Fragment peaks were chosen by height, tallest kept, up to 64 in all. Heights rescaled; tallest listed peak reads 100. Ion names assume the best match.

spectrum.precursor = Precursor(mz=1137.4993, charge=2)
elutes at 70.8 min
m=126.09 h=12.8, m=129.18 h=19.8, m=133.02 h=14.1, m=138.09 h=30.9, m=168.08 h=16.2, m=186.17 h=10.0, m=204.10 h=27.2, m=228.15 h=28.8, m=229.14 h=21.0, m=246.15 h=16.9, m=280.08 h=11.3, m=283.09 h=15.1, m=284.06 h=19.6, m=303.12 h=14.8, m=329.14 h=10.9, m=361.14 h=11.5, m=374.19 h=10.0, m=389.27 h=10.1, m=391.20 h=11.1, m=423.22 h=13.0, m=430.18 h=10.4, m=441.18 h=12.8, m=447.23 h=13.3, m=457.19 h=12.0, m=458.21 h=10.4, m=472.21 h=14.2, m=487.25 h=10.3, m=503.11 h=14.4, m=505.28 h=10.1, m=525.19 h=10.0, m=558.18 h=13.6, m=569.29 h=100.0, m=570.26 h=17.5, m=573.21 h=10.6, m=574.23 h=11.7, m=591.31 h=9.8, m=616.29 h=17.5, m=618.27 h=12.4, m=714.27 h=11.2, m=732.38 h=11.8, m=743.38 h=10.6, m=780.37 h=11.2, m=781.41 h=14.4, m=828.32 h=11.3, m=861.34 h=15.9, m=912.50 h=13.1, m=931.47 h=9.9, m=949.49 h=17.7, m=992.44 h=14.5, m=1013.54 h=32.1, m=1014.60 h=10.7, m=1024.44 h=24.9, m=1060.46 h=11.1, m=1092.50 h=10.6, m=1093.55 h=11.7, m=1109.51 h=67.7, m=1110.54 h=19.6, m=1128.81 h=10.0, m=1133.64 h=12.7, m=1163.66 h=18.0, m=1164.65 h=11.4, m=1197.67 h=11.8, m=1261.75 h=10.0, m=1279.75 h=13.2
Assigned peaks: y2 = 246.15, y5 = 591.31, y8 = 912.50, b3 = 303.12, b4 = 374.19, b5 = 503.11, b6 = 616.29, b9 = 992.44, y2-H2O = 228.15, y5-H2O = 573.21, y5-NH3 = 574.23, y9-NH3 = 1024.44, b8-NH3 = 828.32
Top hit: AAC(cam)AQ(deam)LNDFLQEYGTQGC(cam)QV
Conf.: 0.90
Chemical formula: C95H144N26O35S2
Calculated mass: 2272.9729 Da
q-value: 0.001
Order not fixed by the main ion series: A1-C3, N7-F9, L10-E12, Y13-T15, Q16-C18, Q19-V20

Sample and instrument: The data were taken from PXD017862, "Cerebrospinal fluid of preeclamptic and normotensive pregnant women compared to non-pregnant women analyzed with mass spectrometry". The sample was taken from Homo sapiens. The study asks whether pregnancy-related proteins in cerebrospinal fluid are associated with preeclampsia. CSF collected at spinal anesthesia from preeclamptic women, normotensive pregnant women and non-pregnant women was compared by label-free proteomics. CSF (1 mL) taken before anesthetic administration, centrifuged within one hour, stored at -80 °C; label-free LC-MS/MS on an Orbitrap Fusion Lumos. Experimental condition: material: cerebrospinal fluid; clinical group: non-pregnant. The peptides come from proteins digested with trypsin. Spectra from Orbitrap Fusion Lumos, fragmentation method HCD. Fragments were measured at unit resolution, so match them within 0.5 m/z.